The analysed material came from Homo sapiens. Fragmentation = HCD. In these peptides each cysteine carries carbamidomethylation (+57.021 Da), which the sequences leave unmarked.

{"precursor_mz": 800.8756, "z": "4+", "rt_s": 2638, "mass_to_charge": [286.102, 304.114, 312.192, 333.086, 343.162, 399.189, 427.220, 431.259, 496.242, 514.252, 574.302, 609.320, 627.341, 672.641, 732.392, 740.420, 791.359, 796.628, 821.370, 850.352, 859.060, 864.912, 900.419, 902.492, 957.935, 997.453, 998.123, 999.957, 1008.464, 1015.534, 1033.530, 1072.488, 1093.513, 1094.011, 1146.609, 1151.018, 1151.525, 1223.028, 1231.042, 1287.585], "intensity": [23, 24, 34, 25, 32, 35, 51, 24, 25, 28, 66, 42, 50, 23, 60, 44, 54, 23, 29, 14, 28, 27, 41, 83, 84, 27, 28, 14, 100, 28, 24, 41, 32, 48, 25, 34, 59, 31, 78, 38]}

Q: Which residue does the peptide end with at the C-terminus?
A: Lysine, K.

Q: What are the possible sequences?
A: PLTDSILCDGLTDAFHNCHMGITAENVAK (prob. 99%)

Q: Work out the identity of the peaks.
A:
m/z 431.259: y4
m/z 732.392: y7
m/z 902.492: y9
m/z 1033.530: y10
m/z 791.359: y14++
m/z 864.912: y15++
m/z 900.419: y16++
m/z 957.935: y17++
m/z 1008.464: y18++
m/z 672.641: y18+++
m/z 1093.513: y20++
m/z 1151.018: y21++
m/z 1231.042: y22++
m/z 1287.585: y23++
m/z 997.453: y27+++
m/z 312.192: b3
m/z 427.220: b4
m/z 514.252: b5
m/z 627.341: b6
m/z 740.420: b7
m/z 1072.488: b10
m/z 1015.534: y10-H2O
m/z 999.957: y18-NH3++
m/z 496.242: b5-H2O
m/z 609.320: b6-H2O
m/z 796.628: precursor-NH3++++
m/z 286.102: internal-TDS-H2O
m/z 304.114: internal-TDS
m/z 333.086: internal-CDG
m/z 343.162: internal-ENV
m/z 1094.011: y20++ isotope
m/z 1151.525: y21++ isotope

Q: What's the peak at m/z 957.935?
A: Peak m/z 957.935 -> y17++: the last 17 residues (DAFHNCHMGITAENVAK), charge 2+.

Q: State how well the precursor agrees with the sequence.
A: The error is -0.1 ppm relative to the theoretical m/z of 800.8757.

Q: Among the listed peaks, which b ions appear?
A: b3, b4, b5, b6, b7 and b10.

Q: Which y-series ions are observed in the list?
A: y4, y7, y9, y10, y14, y15, y16, y17, y18, y20, y21, y22, y23 and y27.